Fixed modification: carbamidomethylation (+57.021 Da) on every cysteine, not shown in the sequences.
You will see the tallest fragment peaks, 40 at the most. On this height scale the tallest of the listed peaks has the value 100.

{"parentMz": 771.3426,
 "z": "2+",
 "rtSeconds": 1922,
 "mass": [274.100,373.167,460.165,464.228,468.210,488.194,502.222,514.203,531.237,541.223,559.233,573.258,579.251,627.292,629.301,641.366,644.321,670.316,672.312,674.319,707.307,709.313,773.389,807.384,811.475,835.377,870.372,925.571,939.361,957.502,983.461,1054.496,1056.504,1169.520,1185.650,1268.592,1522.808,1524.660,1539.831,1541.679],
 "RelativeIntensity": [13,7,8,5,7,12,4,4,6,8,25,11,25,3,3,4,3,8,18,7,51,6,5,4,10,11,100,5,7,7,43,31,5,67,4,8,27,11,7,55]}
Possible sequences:
#1 SDAVDALYQDMSAR, near certain
Mods: none
Calculated mass: 1540.6828 Da
Precursor error: -7.9 ppm
Intensity explained: 78%
Bonds covered: 9 of 13
Protein: Large ribosomal subunit protein eL20 domain-containing protein (PDIGIT_LOCUS12801, A0A9W4UMW8)
Species: Periconia digitata
Precursor neutral mass: 1540.671 Da
Order taken from the database: S1-D2, M11-R14
Fragment ions: 870.372 (y7); 1169.520 (y10); 1541.679 (parent); 707.307 (y6); 983.461 (y8); 1054.496 (y9); 559.233 (b6); 579.251 (y5); 672.312 (b7); 274.100 (b3); 488.194 (b5); 835.377 (b8); 1268.592 (y11); 541.223 (b6-18); 670.316 (y12^2+); 373.167 (b4); 531.237 (a6); 464.228 (y4); 807.384 (a8); 644.321 (a7)

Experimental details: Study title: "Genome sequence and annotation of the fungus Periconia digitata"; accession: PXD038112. The sample was obtained from Periconia digitata. Proteomic data were generated to support genome annotation of the fungus Periconia digitata, grown in several liquid media. Mycelium proteins were extracted sequentially with different buffers and analysed by LC-MS/MS. Sample conditions: strain: Y3 (CNCM I-4278); material: mycelium. Protease used: trypsin. Measured on timsTOF Pro.